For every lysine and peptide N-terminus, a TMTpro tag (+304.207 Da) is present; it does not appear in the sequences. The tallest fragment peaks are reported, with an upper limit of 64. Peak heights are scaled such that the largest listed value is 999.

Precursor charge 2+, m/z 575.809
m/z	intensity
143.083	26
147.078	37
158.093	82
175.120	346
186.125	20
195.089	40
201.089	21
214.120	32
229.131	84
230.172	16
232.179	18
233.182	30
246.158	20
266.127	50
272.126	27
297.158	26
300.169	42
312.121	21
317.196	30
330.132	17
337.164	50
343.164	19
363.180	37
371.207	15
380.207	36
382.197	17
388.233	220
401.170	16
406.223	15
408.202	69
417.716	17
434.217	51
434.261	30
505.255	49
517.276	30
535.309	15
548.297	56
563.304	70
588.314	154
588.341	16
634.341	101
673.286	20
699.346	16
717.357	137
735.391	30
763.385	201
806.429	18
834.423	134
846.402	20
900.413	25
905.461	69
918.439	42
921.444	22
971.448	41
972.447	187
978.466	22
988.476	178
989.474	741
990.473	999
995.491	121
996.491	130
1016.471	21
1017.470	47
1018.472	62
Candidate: EEAEAAAR
Estimated confidence: 99%
PTMs: only the fixed ones; Monoisotopic mass: 1149.5951 Da; Bonds covered: 7 of 7; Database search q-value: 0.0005; Protein: Neurofilament heavy polypeptide (Nefh, P19246); Location: 191-198; Order not shown by the fragments: none
Interpreted peaks: {"y1-NH3": 158.093, "y1": 175.120, "int AAA": 214.120, "y2-NH3": 229.131, "y2": 246.158, "int AEA": 272.126, "y3-NH3": 300.169, "int EAE-H2O": 312.121, "y3": 317.196, "int EAE": 330.132, "int AEAA": 343.164, "y4-NH3": 371.207, "y4": 388.233, "int EAEA": 401.170, "b1": 434.261, "y5": 517.276, "a2": 535.309, "b2": 563.304, "y6": 588.314, "b3": 634.341, "y7-H2O": 699.346, "y7": 717.357, "a4": 735.391, "b4": 763.385, "a5": 806.429, "b5": 834.423, "b6": 905.461}

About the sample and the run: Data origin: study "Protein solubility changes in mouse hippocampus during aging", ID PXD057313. This sample is of Mus musculus origin. Hippocampal tissue fractions run on short gels, in-gel trypsin digestion, TMT18-plex labelling, pooled, basic pH RP fractionation, nano C18 90 min gradient LC-MS/MS on Orbitrap Exploris 480, data-dependent HCD. Conditions of this sample: run type: fraction series; material: hippocampus; fraction: 9. Enzyme: trypsin. Instrument: Orbitrap Exploris 480; fragmentation: HCD.